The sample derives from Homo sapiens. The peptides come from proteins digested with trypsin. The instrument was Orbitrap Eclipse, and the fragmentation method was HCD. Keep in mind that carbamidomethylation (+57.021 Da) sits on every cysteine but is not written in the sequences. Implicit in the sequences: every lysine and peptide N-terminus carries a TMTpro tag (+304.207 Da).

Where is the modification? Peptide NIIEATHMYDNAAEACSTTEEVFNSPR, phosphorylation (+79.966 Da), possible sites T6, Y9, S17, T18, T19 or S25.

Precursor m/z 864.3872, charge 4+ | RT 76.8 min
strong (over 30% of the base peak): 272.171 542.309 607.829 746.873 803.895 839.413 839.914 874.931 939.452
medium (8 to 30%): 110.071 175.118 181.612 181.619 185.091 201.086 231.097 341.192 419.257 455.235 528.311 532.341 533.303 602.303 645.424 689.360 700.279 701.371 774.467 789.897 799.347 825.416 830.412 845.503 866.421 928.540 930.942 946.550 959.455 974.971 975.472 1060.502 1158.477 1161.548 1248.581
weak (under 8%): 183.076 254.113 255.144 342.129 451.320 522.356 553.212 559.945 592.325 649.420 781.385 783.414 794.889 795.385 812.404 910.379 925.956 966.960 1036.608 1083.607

Placement on S25 fits y4+ at 553.212, y5+ at 700.279 and y6+ at 799.347; placement on T19 does not. On the basis of y5+ at 700.279, y6+ at 799.347 and y9+ at 1158.477, the site that fits is S25, not T18. The modification must be on S25, not on S17, to fit y5+ at 700.279, y6+ at 799.347 and y9+ at 1158.477. The answer is S25, corresponding to NIIEATHMYDNAAEACSTTEEVFNS(+79.97)PR.

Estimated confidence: 99%
What each peak is:
839.91 → b12++ 13C
839.41 → b12++
803.90 → b11++
272.17 → y2+
874.93 → b13++
746.87 → b10++
939.45 → b14++
542.31 → b7++
607.83 → b8++
602.30 → y5-H3PO4+
946.55 → b6+
975.47 → b15++ 13C
830.41 → y7-H3PO4+
701.37 → y6-H3PO4+
532.34 → b2+
689.36 → b9++
959.46 → y8-H3PO4+
1060.50 → y9-H3PO4+
700.28 → y5+
533.30 → b7-H2O++
974.97 → b15++
455.24 → y4-H3PO4+
110.07 → imm H
845.50 → b5+
774.47 → b4+
175.12 → y1+
201.09 → EA internal
645.42 → b3+
1161.55 → y10-H3PO4+
1248.58 → y11-H3PO4+
419.26 → b1+
799.35 → y6+
866.42 → b13-NH3++
341.19 → y3-H3PO4+
1158.48 → y9+
930.94 → b14-NH3++
231.10 → TE internal
928.54 → b6-H2O+
1083.61 → b7+
342.13 → y5-NH3++
255.14 → y2-NH3+
183.08 → EA-H2O internal
795.39 → b11-NH3++
553.21 → y4+
794.89 → b11-H2O++
910.38 → y7-H2O+